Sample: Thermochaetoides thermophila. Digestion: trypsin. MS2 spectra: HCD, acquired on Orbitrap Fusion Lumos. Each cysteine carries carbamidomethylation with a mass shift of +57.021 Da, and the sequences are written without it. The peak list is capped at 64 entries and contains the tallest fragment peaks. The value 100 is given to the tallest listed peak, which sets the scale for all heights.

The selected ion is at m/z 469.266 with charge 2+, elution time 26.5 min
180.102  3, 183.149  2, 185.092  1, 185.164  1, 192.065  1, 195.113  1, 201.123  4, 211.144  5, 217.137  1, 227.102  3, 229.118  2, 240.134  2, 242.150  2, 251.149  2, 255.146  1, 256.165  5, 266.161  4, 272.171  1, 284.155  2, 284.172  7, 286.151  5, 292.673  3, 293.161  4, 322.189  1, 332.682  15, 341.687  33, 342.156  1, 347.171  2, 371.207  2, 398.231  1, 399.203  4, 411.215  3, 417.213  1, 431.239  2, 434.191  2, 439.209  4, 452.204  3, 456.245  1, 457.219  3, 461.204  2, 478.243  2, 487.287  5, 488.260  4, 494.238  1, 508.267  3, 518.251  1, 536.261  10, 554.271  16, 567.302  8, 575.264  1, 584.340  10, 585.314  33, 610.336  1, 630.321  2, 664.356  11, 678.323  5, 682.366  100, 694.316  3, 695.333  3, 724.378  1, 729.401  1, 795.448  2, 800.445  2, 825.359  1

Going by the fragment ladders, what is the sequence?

A neutral mass of 936.517 Da follows from the precursor at m/z 469.266 with charge 2+.

Reading the y ions from the C-terminus, with water plus a proton (19.018) as the start:
y2 284.172: +265.154 = a gap that could be H + K
y3 431.239: +147.067 = F
y4 488.260: +57.021 = G
y5 585.314: +97.054 = P
y6 682.366: +97.052 = P
y7 795.448: +113.082 = L/I
Subtracting the last y ion from MH+: 142.08 = perhaps A + A

That gives {142.08}LPPGF{265.154}; these steps do not settle the rest. Mass does not tell L from I, so L stands for either.

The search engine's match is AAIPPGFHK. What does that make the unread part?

142.08 Da is AA, whose residues add up to 142.074.
265.154 Da is HK, whose residues add up to 265.154.
Total: 936.518 Da calculated, 936.517 Da from the precursor.

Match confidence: secure
What each peak is:
ion	m/z
IP-CO internal	183.149
PP internal	195.113
IP internal	211.144
b3	256.165
y2-H2O	266.161
y2	284.172
y5^2	293.161
y6^2	341.687
GFH internal	342.156
y7^2	398.231
PPGF internal	399.203
y3	431.239
PGFH internal	439.209
y4	488.260
PPGFH internal	536.261
y5	585.314
y6	682.366
y7	795.448